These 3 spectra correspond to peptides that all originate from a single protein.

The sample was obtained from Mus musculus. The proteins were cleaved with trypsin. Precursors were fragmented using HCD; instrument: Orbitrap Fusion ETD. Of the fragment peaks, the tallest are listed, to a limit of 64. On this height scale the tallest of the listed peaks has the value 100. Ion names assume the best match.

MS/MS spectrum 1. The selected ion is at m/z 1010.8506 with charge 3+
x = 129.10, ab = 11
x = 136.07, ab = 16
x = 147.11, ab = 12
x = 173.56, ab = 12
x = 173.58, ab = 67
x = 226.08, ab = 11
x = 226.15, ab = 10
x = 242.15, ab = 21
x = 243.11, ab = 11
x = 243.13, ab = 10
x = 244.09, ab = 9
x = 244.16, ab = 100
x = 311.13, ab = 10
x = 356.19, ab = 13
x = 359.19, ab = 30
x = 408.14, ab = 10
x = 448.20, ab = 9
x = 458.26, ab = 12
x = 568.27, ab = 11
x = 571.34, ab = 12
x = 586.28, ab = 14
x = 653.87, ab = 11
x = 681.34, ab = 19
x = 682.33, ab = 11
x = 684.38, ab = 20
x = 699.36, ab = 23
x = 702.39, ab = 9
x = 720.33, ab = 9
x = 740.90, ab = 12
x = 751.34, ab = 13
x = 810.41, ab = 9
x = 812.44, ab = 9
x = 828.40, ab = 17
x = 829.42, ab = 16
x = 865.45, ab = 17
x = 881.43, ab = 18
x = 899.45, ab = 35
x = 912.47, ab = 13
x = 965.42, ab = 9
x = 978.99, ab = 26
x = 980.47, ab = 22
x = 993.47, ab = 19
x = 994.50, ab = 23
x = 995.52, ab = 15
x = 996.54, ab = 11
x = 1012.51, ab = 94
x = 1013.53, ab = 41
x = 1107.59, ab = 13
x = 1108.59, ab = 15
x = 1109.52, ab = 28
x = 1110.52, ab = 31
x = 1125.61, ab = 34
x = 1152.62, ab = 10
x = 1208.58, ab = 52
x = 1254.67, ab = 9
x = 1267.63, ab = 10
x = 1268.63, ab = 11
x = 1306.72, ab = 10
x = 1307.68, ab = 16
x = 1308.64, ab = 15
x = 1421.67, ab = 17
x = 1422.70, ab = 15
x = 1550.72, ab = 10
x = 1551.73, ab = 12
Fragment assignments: y1 +K (147.11), y2 +P (244.16), y3 +D (359.19), y4 +V (458.26), y5 +L (571.34), y6 +M (702.39), y7 +Y (865.45), y8 +D (980.47), y9 +E (1109.52), y10 +V (1208.58), y12 +NV (1421.67), y13 +E (1550.72), b5 (586.28), b6 +L (699.36), b7 +E (828.40), b8 +A (899.45), b10 +LI (1125.61), b13(2+) +QNL (740.90), y1-H2O (129.10), y2-H2O (226.15), y6-H2O (684.38), b3-H2O (311.13), b5-H2O (568.27), b6-H2O (681.34), b6-NH3 (682.33), b7-H2O (810.41), b8-H2O (881.43), b9-H2O (994.50), b9-NH3 (995.52), b10-H2O (1107.59), b10-NH3 (1108.59), int. EN-H2O (226.08), int. IQ (242.15), int. QN (243.11), int. EL (243.13), int. EN (244.09), int. IQN (356.19), int. EDY (408.14), immonium Y (136.07), y9 M+1 (1110.52), y13 M+1 (1551.73)
Top hit: EAQKELEALIQNLENVVEDYMLVDPK, 0.99

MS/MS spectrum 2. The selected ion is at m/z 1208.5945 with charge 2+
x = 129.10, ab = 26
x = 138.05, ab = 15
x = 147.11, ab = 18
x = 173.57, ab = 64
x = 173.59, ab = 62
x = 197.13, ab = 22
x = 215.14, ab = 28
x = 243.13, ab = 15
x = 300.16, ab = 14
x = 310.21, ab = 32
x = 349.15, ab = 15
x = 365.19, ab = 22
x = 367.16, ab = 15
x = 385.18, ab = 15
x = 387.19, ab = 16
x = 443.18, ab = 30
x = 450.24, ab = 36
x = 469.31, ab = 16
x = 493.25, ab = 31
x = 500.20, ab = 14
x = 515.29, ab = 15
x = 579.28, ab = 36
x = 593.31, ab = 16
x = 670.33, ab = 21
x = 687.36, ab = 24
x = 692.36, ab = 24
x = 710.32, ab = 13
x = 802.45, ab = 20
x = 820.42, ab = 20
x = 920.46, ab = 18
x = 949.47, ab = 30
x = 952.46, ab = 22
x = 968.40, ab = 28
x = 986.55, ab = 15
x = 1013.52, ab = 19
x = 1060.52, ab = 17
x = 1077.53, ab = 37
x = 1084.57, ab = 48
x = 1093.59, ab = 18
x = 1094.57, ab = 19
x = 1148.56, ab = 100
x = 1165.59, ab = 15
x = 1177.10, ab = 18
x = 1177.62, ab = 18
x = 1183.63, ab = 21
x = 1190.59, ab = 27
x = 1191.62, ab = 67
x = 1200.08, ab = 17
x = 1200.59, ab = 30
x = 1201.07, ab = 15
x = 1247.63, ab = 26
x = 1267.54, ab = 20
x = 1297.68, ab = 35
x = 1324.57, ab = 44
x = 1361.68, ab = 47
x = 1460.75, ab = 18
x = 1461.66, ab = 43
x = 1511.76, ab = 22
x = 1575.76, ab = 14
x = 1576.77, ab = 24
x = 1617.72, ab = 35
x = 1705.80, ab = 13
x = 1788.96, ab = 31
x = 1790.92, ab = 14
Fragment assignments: y1 +K (147.11), y4 +GM[Oxidation]V (450.24), y5 +E (579.28), y6 +I (692.36), y7 +Q (820.42), y8 +E (949.47), y9 +Q (1077.53), y10 +A (1148.56), y11 +V (1247.63), y12 +N (1361.68), y13 +V (1460.75), y14 +D (1575.76), b2 +IT (215.14), y1-H2O (129.10), y5-CH4SO (515.29), y9-CH4SO (1013.52), y10-CH4SO (1084.57), y12-CH4SO (1297.68), b2-H2O (197.13), b3-H2O (310.21), precursor-NH3(2+) (1200.08), int. LEG (300.16), int. PTED (443.18), y14 M+1 (1576.77)
Top hit: ITLEGPTEDVNVAQEQIEGM[Oxidation]VK, 0.99

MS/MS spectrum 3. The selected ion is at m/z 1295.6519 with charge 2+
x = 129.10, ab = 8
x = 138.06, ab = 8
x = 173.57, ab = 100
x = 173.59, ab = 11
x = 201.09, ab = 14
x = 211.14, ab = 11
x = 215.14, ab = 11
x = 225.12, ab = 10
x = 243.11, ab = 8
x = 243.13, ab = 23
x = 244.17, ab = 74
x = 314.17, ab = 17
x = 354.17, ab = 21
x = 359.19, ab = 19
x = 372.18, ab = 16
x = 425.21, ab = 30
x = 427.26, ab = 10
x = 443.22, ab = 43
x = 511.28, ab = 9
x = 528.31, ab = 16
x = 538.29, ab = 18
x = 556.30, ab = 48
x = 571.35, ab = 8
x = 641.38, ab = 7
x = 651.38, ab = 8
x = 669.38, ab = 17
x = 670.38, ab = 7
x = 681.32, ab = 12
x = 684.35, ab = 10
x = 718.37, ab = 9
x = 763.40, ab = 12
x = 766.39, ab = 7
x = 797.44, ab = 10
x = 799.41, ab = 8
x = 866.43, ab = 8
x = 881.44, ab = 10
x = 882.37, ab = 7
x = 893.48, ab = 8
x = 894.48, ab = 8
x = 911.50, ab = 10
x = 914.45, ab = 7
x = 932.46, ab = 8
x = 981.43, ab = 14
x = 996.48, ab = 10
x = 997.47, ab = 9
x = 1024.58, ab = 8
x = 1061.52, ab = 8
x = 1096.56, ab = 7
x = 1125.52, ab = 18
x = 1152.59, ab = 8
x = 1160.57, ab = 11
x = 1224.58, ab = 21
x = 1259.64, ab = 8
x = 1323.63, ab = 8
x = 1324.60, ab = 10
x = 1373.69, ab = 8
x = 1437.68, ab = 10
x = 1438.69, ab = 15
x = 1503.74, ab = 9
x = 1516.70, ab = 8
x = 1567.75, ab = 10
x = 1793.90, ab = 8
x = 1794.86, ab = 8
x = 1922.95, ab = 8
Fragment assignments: y2 +PK (244.17), y3 +D (359.19), y5 +LV (571.35), y6 +M[Oxidation] (718.37), y7 +Y (881.44), y8 +D (996.48), y9 +E (1125.52), y10 +V (1224.58), y11 +V (1323.63), y12 +N (1437.68), b2 +EL (243.13), b3 +E (372.18), b4 +A (443.22), b5 +L (556.30), b6 +I (669.38), b7 +Q (797.44), b8 +N (911.50), b9 +L (1024.58), y1-H2O (129.10), y9-CH4SO (1061.52), y12-CH4SO (1373.69), b2-H2O (225.12), b3-H2O (354.17), b4-H2O (425.21), b5-H2O (538.29), b6-H2O (651.38), b8-H2O (893.48), a2 (215.14), a5 (528.31), int. EA (201.09), int. QN (243.11), int. LEA (314.17), int. LEAL (427.26), b8-H2O M+1 (894.48), y12 M+1 (1438.69)
Top hit: ELEALIQNLENVVEDYM[Oxidation]LVDPK, 0.99

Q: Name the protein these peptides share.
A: Vigilin (Hdlbp, Q8VDJ3).

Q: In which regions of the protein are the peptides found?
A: ITLEGPTEDVNVAQEQIEGMVK (408-429), EAQKELEALIQNLENVVEDYMLVDPK (785-810), ELEALIQNLENVVEDYMLVDPK (789-810).

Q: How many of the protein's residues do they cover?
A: The coverage comes to 48 of 1268 residues, or 4%.